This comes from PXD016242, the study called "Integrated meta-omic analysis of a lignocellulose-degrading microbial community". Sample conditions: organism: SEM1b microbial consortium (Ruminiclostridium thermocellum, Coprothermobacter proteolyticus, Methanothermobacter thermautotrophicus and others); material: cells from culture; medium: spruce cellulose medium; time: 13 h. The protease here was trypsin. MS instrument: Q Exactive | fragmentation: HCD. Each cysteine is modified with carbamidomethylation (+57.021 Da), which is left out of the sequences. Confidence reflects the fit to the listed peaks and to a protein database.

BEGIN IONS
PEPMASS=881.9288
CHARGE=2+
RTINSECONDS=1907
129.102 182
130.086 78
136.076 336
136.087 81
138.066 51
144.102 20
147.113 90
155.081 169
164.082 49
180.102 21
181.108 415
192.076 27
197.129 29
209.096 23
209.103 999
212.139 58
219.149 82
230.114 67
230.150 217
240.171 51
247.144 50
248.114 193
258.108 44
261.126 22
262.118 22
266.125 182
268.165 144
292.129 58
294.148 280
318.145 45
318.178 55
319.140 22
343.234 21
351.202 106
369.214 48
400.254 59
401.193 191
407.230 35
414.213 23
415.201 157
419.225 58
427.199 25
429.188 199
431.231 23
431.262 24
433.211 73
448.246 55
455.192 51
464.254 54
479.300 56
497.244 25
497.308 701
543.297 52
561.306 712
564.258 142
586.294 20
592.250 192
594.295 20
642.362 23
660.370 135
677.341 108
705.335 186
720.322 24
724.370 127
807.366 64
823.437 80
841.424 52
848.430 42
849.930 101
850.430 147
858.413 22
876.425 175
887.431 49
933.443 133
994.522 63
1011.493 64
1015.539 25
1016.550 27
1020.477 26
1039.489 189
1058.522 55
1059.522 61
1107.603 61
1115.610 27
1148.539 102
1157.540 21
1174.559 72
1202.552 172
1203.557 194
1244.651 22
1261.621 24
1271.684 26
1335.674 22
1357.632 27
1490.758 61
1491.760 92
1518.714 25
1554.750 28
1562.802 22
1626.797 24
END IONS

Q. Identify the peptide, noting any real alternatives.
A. HIGYYIEYYPGLM(+15.99)K (prob. 99%)

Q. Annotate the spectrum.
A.
- y1-H2O+, 129.10
- y1-NH3+, 130.09
- immonium Y, 136.08
- y1+, 147.11
- y2-CH4SO+, 230.15
- int PGL, 268.17
- y2+, 294.15
- int YPG, 318.15
- y3-CH4SO+, 343.23
- y4-CH4SO+, 400.25
- y3+, 407.23
- int PGLM(+15.99), 415.20
- int YPGL, 431.23
- y4+, 464.25
- y5-CH4SO+, 497.31
- y5+, 561.31
- y6-CH4SO+, 660.37
- y6+, 724.37
- y7-CH4SO+, 823.44
- a7+, 848.43
- precursor-CH4SO++, 849.93
- precursor-CH4SO++ isotope, 850.43
- b7-H2O+, 858.41
- b7+, 876.43
- y7+, 887.43
- a8+, 1011.49
- b8+, 1039.49
- a9+, 1174.56
- b9+, 1202.55
- b9+ isotope, 1203.56

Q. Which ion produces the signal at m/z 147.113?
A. The peak at m/z 147.113 comes from y1+, that is, the last residue (K), charge 1+.

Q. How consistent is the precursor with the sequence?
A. The calculated m/z equals 881.9291; accordingly, the error equals -0.3 ppm.

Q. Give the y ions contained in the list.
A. y1, y2, y3, y4, y5, y6 and y7.

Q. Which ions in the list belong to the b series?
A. b7, b8 and b9.